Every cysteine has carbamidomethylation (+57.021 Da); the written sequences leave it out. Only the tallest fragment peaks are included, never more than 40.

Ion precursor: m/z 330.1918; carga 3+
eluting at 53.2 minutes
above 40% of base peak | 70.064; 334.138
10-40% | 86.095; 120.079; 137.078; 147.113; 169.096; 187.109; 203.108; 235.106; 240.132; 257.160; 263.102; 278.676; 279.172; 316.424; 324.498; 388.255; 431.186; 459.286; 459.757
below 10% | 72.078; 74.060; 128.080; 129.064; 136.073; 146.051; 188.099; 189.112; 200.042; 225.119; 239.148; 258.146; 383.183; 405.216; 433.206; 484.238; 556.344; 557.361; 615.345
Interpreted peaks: y1 147.113, y1(2+) 74.060, y3 388.255, y4 459.286, y5 556.344, y5(2+) 278.676, b3 334.138, b4 433.206, y2-H2O 257.160, y2-NH3 258.146, internal PA 169.096, internal FD-CO 235.106, internal FD 263.102, immonium P 70.064, immonium V 72.078, immonium L/I 86.095, immonium F 120.079
Top hit: AFDVPAIQK (0.90)
Modified residues: none
Elemental formula: C46H73N11O13
Monoisotopic mass: 987.5389 Da
Mass error: +14.8 ppm
Share of listed intensity explained: 65%
Bond coverage: 5 of 8
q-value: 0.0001
Protein: Nitrous-oxide reductase (nosZ, I3R9L6)
Protein positions: 314-322
Observed mass: 987.554 Da

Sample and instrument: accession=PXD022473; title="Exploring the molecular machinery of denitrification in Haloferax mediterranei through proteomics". The sample was taken from Haloferax mediterranei ATCC 33500. Experimental condition: strain: R-4 (ATCC 33500); material: membrane fraction (detergent micelles); genotype: wild type; treatment: anaerobic with 50 mM nitrate (denitrifying); time: 6 days anaerobic incubation; medium: 20% salt water with 0.5% yeast extract; extract: Triton X-100 solubilised membrane proteins; method: reversed-phase peptide LC, positive ESI QTOF, Auto MS/MS. Proteins were proteolysed with trypsin. Fragmentation | CID.